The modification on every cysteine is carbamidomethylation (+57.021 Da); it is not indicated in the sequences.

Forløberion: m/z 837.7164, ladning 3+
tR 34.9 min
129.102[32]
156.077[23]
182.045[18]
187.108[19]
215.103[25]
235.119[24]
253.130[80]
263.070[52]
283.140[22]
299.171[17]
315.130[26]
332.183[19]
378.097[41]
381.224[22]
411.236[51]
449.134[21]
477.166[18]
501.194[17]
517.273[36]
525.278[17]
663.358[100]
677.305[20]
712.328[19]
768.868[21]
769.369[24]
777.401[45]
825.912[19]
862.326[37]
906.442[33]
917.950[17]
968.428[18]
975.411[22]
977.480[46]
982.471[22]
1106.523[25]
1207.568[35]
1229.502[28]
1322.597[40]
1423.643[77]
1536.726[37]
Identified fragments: 156.077 -> y1 +H | 253.130 -> y2 +P | 381.224 -> y3 +K | 663.358 -> y6 +PNA | 332.183 -> y6++ | 777.401 -> y7 +N | 906.442 -> y8 +E | 977.480 -> y9 +A | 1106.523 -> y10 +E | 1207.568 -> y11 +T | 1322.597 -> y12 +D | 1423.643 -> y13 +T | 712.328 -> y13++ | 1536.726 -> y14 +L | 768.868 -> y14++ | 917.950 -> y17++ +NAL | 982.471 -> y18++ +E | 215.103 -> b2 +VD | 477.166 -> b4 +M(+15.99)D | 862.326 -> b8 | 975.411 -> b9 +L | 235.119 -> y2-H2O | 187.108 -> a2 | 263.070 -> internal-DM(+15.99) | 283.140 -> internal-PNA | 299.171 -> internal-NAL | 315.130 -> internal-AEN | 378.097 -> internal-DM(+15.99)D | 411.236 -> internal-PNAK | 449.134 -> internal-DM(+15.99)DA | 769.369 -> y14++ 13C
Shortlist: {"VDM(+15.99)DAENALLTDTEAENPNAKPH": "99%"}
Elemental formula: C103H163N29O42S
Calculated mass: 2510.1231 Da
Intensity explained: 84%
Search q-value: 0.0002
Measured neutral mass: 2510.127 Da

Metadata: Organism of origin: Prevotella intermedia ATCC 25611 = DSM 20706. Sample conditions: strain: ATCC 25611. Proteolysis was carried out with trypsin. The instrument was Orbitrap Fusion Lumos.